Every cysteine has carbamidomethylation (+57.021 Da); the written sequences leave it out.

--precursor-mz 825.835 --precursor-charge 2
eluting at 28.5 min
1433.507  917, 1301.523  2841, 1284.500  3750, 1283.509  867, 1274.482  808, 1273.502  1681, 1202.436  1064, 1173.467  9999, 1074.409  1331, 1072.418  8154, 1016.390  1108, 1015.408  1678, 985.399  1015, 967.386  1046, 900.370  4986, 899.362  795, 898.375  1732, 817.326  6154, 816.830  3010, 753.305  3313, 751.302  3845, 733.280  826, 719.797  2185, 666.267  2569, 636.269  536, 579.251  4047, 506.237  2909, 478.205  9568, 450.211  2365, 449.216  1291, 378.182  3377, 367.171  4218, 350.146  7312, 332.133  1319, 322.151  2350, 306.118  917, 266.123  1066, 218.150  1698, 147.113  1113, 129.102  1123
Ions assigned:
147.113  y1+
218.150  y2+
378.182  y3+
449.216  y4+
506.237  y5+
666.267  y6+
753.305  y7+
900.370  y8+
1015.408  y9+
1072.418  y10+
1173.467  y11+
1301.523  y12+
719.797  y13++
350.146  b3+
478.205  b4+
579.251  b5+
636.269  b6+
751.302  b7+
898.375  b8+
985.399  b9+
1202.436  b11+
1273.502  b12+
1433.507  b13+
129.102  y1-H2O+
1283.509  y12-H2O+
1284.500  y12-NH3+
332.133  b3-H2O+
733.280  b7-H2O+
967.386  b9-H2O+
322.151  a3+
450.211  a4+
816.830  prec-H2O++
817.326  prec-NH3++
266.123  internal HQ
367.171  internal THQ
Putative peptide: [-17.0265]-QTHQTGDFSCGACAK (99%)
Mods: cyclisation to pyroglutamate on the N-terminus; Chemical formula: C66H99N21O25S2; Intensity explained: 96%; Bonds covered: 13 of 14; Organism: Homo sapiens; Neutral mass: 1649.655 Da; Order not shown by the fragments: Q1-T2

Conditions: Taxon: Homo sapiens. Experimental condition: strain: U2OS; treatment: hydroxyurea; time: 24 h; extract: His10-SUMO-2 conjugate purification (denaturing). The peptides come from proteins digested with trypsin. Tandem mass spectra were obtained by HCD.